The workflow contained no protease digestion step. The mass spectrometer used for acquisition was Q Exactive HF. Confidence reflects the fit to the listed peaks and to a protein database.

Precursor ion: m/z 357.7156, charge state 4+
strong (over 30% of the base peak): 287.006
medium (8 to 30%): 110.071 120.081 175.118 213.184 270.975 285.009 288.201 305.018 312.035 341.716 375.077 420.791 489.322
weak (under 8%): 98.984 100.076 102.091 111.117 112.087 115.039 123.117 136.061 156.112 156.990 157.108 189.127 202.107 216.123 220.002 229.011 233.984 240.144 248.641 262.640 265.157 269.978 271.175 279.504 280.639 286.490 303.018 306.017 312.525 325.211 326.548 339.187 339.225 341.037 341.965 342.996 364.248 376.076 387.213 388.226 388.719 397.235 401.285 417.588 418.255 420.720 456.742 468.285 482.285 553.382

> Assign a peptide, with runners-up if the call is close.
RM[Oxidation]FHIRAVILR [0.99]

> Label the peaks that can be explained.
* 175.118 = y1 +R
* 288.201 = y2 +L
* 401.285 = y3 +I
* 364.248 = y6^2 +RAV
* 420.791 = y7^2 +I
* 489.322 = y8^2 +H
* 326.548 = y8^3
* 286.490 = b6^3
* 157.108 = y1-H2O
* 271.175 = y2-NH3
* 240.144 = b2-CH4SO
* 387.213 = b3-CH4SO
* 420.720 = b6-NH3^2
* 341.716 = parent-CH4SO^4
* 110.071 = immonium H
* 112.087 = immonium R-NH3
* 120.081 = immonium F
* 341.965 = parent-CH4SO^4 iso1

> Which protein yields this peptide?
HLA class II histocompatibility antigen, DP alpha 1 chain (HLA-DPA1, P20036), residues 6 to 16.

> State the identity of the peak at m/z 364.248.
It is y6^2 at m/z 364.248: the last 6 residues (RAVILR), charge 2+.